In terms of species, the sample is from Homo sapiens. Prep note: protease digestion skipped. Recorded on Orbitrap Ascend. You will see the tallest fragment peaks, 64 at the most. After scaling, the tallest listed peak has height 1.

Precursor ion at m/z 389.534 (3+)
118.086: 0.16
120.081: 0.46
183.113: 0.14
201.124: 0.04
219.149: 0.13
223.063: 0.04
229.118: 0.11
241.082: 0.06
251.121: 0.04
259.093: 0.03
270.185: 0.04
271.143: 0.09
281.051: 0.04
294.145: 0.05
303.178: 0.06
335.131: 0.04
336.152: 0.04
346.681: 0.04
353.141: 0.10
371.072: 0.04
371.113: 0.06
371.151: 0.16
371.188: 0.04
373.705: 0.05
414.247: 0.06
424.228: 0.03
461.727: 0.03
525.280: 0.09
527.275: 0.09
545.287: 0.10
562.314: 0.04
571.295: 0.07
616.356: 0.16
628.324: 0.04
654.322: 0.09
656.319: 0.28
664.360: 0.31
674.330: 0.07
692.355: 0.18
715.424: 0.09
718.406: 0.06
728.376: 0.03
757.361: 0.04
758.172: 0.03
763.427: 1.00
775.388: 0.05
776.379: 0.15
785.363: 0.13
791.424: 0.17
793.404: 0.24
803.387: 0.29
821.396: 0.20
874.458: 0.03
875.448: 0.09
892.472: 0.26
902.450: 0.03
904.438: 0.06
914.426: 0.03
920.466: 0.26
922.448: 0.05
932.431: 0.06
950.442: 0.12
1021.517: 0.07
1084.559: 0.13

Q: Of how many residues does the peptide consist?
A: The peptide has 9 residues.

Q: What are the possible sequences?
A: REKMFVEEV
How sure: very high, 99%

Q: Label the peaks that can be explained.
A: a6 763.427, imm F 120.081, a5 664.360, b7 920.466, a7 892.472, b5 692.355, b6 791.424, y1 118.086, y2-H2O 229.118, b4 545.287, b4-H2O 527.275, b3 414.247, b5 2+ 346.681, b7-H2O 902.450

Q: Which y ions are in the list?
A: y1.

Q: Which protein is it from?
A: Alanine--tRNA ligase, cytoplasmic (AARS1, P49588), residues 511 to 519.